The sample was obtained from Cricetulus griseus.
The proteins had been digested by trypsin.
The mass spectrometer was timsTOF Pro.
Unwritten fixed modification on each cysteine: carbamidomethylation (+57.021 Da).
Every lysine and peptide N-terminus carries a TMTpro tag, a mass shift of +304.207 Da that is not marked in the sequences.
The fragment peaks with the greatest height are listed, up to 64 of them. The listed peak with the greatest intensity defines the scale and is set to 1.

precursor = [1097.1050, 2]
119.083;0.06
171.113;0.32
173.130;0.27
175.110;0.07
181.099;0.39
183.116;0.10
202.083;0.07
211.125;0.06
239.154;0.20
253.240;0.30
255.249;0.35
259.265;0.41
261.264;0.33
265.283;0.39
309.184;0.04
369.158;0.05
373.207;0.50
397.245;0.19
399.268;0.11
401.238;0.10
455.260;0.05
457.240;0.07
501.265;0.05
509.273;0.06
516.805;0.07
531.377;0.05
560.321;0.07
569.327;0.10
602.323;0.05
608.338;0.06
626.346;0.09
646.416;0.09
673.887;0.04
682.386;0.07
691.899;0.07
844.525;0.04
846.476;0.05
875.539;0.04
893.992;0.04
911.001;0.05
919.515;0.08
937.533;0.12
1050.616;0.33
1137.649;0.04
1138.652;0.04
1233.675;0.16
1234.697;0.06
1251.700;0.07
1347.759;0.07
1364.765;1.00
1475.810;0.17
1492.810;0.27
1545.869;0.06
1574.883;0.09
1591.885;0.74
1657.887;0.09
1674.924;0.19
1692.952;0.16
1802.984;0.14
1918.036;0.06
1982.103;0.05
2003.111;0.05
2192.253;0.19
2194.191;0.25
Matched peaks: b10 (1364.77), b12 (1591.89), y4 (373.21), b7 (1050.62), b11 (1492.81), b13-18 (1674.92), b11-17 (1475.81), b13 (1692.95), b9-18 (1233.68), b14-18 (1802.98), b6 (937.53), b3 (646.42), b12-17 (1574.88), b6-18 (919.52), b10-17 (1347.76), b9 (1251.70), int. SN (202.08), int. QVTQ (457.24), y2 (175.11), b15 (1918.04), y5 (501.27), b2 (531.38), y6 (602.32), int. NLQV (455.26), b8 M+1 (1138.65), b8 (1137.65)
Best match: LLDFGSLSNLQVTQPTVG
Confidence: 99%
Mods: only the fixed ones; Chemical formula: C92[13C]7H162N22[15N]2O31; Precursor mass error: -2.7 ppm; Intensity explained: 47%; Observed mass: 2192.195 Da